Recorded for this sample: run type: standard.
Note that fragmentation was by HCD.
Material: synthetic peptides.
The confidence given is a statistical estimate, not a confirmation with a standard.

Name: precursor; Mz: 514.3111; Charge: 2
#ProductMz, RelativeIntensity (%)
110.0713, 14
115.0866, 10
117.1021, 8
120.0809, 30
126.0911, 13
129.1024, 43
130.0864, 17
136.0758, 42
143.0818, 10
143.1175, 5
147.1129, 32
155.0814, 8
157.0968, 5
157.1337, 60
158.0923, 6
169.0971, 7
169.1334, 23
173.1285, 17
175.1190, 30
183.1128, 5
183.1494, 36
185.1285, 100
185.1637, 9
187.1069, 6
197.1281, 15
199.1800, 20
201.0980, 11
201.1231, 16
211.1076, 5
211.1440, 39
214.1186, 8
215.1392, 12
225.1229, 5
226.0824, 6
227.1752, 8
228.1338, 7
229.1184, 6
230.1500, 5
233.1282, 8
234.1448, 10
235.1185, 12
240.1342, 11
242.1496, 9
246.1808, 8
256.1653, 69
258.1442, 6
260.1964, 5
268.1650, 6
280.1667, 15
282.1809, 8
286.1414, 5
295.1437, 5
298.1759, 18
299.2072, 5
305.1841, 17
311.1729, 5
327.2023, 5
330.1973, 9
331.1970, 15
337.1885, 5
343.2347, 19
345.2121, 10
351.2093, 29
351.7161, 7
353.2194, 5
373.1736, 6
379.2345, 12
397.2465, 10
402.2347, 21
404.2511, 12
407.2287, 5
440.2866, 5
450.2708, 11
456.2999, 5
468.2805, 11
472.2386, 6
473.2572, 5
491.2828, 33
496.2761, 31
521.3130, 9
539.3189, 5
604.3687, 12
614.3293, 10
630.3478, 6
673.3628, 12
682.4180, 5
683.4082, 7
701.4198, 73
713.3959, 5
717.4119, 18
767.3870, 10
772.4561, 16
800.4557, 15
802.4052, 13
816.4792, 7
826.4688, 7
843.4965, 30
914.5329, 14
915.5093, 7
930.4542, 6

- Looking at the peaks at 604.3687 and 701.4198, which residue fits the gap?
  The gap amounts to 97.0511; the matching residue is proline (P) at residue mass 97.0528.

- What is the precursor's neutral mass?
  The expression (m/z − 1.00728) × 2 evaluates to 1026.608 Da.

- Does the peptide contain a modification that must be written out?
  None to report.

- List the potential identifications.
  LAAAPLSVASK, probability 0.99

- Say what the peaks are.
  {"y(1)-H2O": 129.1024, "y(1)-NH3": 130.0864, "y(1)": 147.1129, "a(2)": 157.1337, "b(2)": 185.1285, "int. AAA": 214.1186, "y(2)": 234.1448, "int. AAP": 240.1342, "b(3)": 256.1653, "int. SVA": 258.1442, "int. PLS-H2O": 280.1667, "int. APL": 282.1809, "int. PLS": 298.1759, "a(4)": 299.2072, "y(3)": 305.1841, "int. AAAP": 311.1729, "b(4)": 327.2023, "y(7)++": 351.2093, "int. AAPL": 353.2194, "int. PLSV": 397.2465, "y(4)": 404.2511, "int. PLSVA": 468.2805, "y(5)": 491.2828, "y(6)": 604.3687, "y(7)-H2O": 683.4082, "y(7)": 701.4198, "y(8)": 772.4561, "y(9)-NH3": 826.4688, "y(9)": 843.4965, "y(10)": 914.5329}

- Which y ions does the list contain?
  y1, y2, y3, y4, y5, y6, y7, y8, y9 and y10.

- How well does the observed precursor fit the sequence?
  The deviation from the calculated m/z of 514.3109 is +0.3 ppm.

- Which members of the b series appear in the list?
  b2, b3 and b4.